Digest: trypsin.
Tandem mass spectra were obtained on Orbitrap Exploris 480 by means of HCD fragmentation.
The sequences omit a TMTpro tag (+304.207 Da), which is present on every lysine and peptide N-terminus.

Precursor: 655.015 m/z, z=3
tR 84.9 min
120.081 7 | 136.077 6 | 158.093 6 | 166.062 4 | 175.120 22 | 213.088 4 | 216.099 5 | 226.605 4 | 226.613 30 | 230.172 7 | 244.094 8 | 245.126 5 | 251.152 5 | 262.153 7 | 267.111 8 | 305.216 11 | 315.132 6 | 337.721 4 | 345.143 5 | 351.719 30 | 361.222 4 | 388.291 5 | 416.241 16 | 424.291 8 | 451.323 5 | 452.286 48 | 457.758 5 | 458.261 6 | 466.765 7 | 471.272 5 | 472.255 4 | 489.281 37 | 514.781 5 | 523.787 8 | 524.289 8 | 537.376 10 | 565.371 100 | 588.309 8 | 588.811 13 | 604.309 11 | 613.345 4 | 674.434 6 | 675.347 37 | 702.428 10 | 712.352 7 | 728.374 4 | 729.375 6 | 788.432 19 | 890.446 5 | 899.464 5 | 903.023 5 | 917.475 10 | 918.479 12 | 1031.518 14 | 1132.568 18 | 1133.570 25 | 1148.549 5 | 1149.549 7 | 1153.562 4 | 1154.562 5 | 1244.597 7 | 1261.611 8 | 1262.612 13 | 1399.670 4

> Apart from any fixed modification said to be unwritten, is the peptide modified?
No, there is none to report.

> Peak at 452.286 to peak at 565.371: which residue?
Gap of 113.085 observed, consistent with residue mass 113.084 for leucine or isoleucine (L/I).

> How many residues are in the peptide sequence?
Residues: 14.

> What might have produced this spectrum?
FLHETNEIADQVSR (99%)

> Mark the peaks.
175.120 y1; 262.153 y2; 361.222 y3; 489.281 y4; 604.309 y5; 675.347 y6; 788.432 y7; 917.475 y8; 1031.518 y9; 1132.568 y10; 1261.611 y11; 452.286 b1; 565.371 b2; 702.428 b3; 351.719 b3^2; 416.241 b4^2; 466.765 b5^2; 523.787 b6^2; 588.309 b7^2; 158.093 y1-NH3; 245.126 y2-NH3; 471.272 y4-H2O; 472.255 y4-NH3; 899.464 y8-H2O; 457.758 b5-H2O^2; 514.781 b6-H2O^2; 729.375 b10-NH3^2; 424.291 a1; 537.376 a2; 674.434 a3; 216.099 internal TN; 244.094 internal NE; 251.152 internal LH; 267.111 internal HE; 315.132 internal ADQ; 345.143 internal ETN; 120.081 immonium F; 305.216 cleaved tag; 524.289 b6^2 isotope; 918.479 y8 isotope; 1133.570 y10 isotope

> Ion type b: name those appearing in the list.
b1, b2, b3, b4, b5, b6 and b7.

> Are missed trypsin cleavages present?
No missed sites.

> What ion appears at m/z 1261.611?
m/z 1261.611 is labelled y11, which refers to the last 11 residues (ETNEIADQVSR), charge 1+.

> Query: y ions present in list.
y1, y2, y3, y4, y5, y6, y7, y8, y9, y10 and y11.